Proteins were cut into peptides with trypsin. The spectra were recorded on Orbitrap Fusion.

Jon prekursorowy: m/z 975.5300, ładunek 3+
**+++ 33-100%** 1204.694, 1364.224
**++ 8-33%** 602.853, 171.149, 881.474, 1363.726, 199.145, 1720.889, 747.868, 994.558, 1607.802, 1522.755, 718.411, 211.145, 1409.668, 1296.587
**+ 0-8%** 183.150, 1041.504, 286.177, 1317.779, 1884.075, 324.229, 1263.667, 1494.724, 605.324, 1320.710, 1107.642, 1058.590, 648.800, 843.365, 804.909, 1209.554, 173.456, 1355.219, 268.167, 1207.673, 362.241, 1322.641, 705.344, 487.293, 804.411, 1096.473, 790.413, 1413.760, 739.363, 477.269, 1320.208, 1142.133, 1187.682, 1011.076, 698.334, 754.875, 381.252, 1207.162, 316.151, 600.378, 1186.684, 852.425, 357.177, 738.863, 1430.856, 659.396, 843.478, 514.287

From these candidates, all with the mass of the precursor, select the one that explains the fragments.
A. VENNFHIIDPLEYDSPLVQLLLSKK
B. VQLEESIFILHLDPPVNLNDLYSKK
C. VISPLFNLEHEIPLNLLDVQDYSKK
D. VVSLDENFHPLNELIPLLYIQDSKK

D, peptide VVSLDENFHPLNELIPLLYIQDSKK. For the b and y ions, the match counts are 1 for A, 1 for B, 2 for C and 26 for D.

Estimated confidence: high
Fragment ions: a(2) at 171.149 | internal PL-CO at 183.150 | b(2) at 199.145 | internal PL at 211.145 | b(3)-H2O at 268.167 | b(3) at 286.177 | internal SLD at 316.151 | internal LIP at 324.229 | internal LNE at 357.177 | y(3) at 362.241 | b(4)-H2O at 381.252 | y(4) at 477.269 | internal PLLY at 487.293 | b(5) at 514.287 | internal PLLYI at 600.378 | y(10)^2 at 602.853 | y(5) at 605.324 | y(11)^2 at 659.396 | y(6) at 718.411 | b(13)-H2O^2 at 738.863 | b(7)-H2O at 739.363 | b(13)^2 at 747.868 | b(14)^2 at 804.411 | b(14)^2 13C at 804.909 | y(7) at 881.474 | y(8) at 994.558 | y(17)^2 at 1011.076 | b(9) at 1041.504 | y(9) at 1107.642 | y(10)-H2O at 1186.684 | y(10)-NH3 at 1187.682 | y(10) at 1204.694 | y(21)^2 at 1263.667 | y(11) at 1317.779 | y(22)^2 at 1320.208 | y(22)^2 13C at 1320.710 | y(23)-NH3^2 at 1355.219 | y(23)^2 at 1363.726 | y(23)^2 13C at 1364.224 | y(12) at 1430.856 | b(13) at 1494.724 | b(14) at 1607.802 | b(15) at 1720.889 | y(16) at 1884.075